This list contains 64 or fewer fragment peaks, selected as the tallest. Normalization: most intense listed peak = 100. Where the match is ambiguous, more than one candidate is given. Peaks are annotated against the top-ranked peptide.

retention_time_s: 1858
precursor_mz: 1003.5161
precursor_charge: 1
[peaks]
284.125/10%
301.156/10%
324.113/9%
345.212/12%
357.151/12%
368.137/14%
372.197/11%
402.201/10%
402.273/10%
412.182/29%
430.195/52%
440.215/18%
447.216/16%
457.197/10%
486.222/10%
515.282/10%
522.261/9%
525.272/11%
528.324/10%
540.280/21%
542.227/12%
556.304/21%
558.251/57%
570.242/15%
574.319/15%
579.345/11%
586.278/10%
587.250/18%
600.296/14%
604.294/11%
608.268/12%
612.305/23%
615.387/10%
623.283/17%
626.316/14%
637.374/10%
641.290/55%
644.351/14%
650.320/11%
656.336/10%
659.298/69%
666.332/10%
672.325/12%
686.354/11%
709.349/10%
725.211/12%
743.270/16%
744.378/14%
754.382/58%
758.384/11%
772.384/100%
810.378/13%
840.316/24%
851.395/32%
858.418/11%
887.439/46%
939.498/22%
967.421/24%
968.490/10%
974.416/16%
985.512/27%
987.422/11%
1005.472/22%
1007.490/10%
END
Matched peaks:
y3	345.21
y5	574.32
b4	430.20
b5	558.25
b6	659.30
b7	772.38
y5-H2O	556.30
b4-H2O	412.18
b6-H2O	641.29
a4	402.20
a7	744.38
int(QAEQ)	457.20
Assignment: TQAEQTLNV, probability 0.95
Modifications: none
Molecular formula: C41H70N12O17
Monoisotopic mass: 1002.4982 Da
Mass error: +10.6 ppm
Backbone bonds with an ion: 4 of 8
Measured neutral mass: 1002.509 Da

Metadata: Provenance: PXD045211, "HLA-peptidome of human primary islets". Sample organism: Homo sapiens. The sample: material: pancreatic islets; clinical group: non-diabetic donor; treatment: none (untreated); extract: HLA class I-bound peptides (W6/32 immunoprecipitation). Enzyme field: none; sample not digested. Instrument for these spectra: timsTOF SCP.